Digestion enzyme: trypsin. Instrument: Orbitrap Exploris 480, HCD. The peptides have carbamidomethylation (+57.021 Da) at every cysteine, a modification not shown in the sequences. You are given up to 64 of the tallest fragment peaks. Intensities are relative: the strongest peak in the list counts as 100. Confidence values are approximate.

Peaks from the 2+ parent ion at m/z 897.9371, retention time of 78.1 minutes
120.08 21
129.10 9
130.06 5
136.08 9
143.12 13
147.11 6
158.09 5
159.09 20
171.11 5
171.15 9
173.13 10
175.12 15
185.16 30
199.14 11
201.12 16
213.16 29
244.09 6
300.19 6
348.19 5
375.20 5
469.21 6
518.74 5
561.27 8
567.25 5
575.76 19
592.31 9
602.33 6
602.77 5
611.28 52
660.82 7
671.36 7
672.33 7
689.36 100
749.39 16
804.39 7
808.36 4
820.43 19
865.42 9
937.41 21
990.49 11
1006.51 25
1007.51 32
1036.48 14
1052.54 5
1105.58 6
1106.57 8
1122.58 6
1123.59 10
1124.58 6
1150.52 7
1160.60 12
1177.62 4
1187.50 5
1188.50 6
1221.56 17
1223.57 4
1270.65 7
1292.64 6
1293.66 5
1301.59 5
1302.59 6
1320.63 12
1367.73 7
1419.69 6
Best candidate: SLEELLNMPMDDFIK - 90%
PTMs: none
Formula: C79H127N17O26S2
Calculated monoisotopic mass: 1793.8580 Da
Precursor mass error: +0.9 ppm
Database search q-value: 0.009
Observed mass: 1793.860 Da
Assignments: y(1)+ 147.11, y(7)+ 865.42, y(10)+ 1223.57, b(2)+ 201.12, y(1)-H2O+ 129.10, a(2)+ 173.13, imm F 120.08